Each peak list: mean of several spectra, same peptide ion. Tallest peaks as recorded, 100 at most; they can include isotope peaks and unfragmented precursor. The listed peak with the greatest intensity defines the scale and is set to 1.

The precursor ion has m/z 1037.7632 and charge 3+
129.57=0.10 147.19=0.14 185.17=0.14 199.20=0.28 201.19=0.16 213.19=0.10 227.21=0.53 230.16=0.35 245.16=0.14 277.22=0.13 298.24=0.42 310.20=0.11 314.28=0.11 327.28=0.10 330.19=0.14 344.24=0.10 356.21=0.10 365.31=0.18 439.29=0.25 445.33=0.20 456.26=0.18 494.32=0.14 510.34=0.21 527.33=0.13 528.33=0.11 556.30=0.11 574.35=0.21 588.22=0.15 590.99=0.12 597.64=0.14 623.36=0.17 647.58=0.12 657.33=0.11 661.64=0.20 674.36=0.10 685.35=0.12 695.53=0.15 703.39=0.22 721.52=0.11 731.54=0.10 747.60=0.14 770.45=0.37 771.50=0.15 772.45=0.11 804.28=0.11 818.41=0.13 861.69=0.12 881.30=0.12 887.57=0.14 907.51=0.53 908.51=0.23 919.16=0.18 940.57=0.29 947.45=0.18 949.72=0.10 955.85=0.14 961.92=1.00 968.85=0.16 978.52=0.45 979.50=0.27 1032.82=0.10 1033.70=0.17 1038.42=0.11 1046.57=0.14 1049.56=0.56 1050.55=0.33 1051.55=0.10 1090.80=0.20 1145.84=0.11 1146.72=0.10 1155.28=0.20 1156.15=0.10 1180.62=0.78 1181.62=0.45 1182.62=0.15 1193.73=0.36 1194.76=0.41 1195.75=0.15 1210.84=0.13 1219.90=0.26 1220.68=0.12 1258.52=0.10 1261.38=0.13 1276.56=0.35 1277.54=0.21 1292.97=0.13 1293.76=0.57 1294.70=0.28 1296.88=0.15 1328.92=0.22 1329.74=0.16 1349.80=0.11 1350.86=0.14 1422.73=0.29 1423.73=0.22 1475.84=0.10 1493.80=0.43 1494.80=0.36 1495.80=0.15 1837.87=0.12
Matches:
1) DNPEAM[+15.9949]EEDEVDDIAEIMAAHFEESMK: very high, 99%
Molecular formula: C128H195N31O53S3
Calculated mass: 3110.2679 Da
Bond coverage: 23 of 26
Order not shown by the fragments: D1-N2, D9-E10, S25-M26
Matched peaks:
1180.62	y10+
1293.76	y11+
1049.56	y9+
907.51	y7+
978.52	y8+
1181.62	y10+ isotope
1493.80	y13+
770.45	y6+
1494.80	y13+ isotope
230.16	b2+
1050.55	y9+ isotope
1422.73	y12+
1294.70	y11+ isotope
979.50	y8+ isotope
1219.90	y21++
908.51	y7+ isotope
1328.92	y23++
1423.73	y12+ isotope
1090.80	y19++
1155.28	y20++
456.26	b4+
919.16	y16++
365.31	y3+
623.36	y5+
968.85	y17++
771.50	y6+ isotope
747.60	y13++
494.32	y4+
147.19	y1+
527.33	b5+
590.99	y10++
647.58	y11++
861.69	y15++
657.33	b6-NH3+
804.28	y14++
310.20	b3-NH3+
674.36	b6+
1258.52	b11-NH3+
213.19	b2-NH3+
327.28	b3+

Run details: Biological source: Zea mays. Note that fragmentation was by HCD. Expect fragment mass errors of up to 0.5 m/z.